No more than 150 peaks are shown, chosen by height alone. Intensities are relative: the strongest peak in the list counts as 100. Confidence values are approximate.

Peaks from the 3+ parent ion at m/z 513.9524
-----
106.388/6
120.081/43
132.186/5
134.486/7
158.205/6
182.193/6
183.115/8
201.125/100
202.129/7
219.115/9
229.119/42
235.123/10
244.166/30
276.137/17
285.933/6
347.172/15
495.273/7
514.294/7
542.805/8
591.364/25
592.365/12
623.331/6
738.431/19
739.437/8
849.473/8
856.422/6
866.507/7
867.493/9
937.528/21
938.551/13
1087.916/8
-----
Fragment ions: 120.081 [imm. F], 201.125 [a(2)], 202.129 [a(2) isotope], 219.115 [int AF], 229.119 [b(2)], 244.166 [y(2)], 276.137 [int QF], 347.172 [int FAQ], 495.273 [int FPHL], 542.805 [y(9) 2+], 591.364 [y(5)], 592.365 [y(5) isotope], 738.431 [y(6)], 739.437 [y(6) isotope], 849.473 [y(7)-NH3], 937.528 [y(8)]
Sequences that fit:
1. DLVGAFAQFPHLPK (0.90)
Mods: none | Calculated monoisotopic mass: 1538.8245 Da | Precursor mass error: +7.0 ppm | Cleavages seen: 6 of 13 | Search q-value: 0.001 | Source protein: DUF499 domain-containing protein (GFC01_12375, A0A6N7ISI3) | Residues the ladder does not order: D1-L2, V3-A5, A7-Q8, P10-L12, P13-K14

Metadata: organism=Desulfofundulus sp. TPOSR. Experimental condition: strain: TPOSR (DSM 110707); genome: GCF_011393055.1; material: cells; treatment: lactate (20 mM) as electron donor; time: mid-exponential phase. Enzyme used for proteolysis: trypsin. Measured on Orbitrap Exploris 480 (HCD).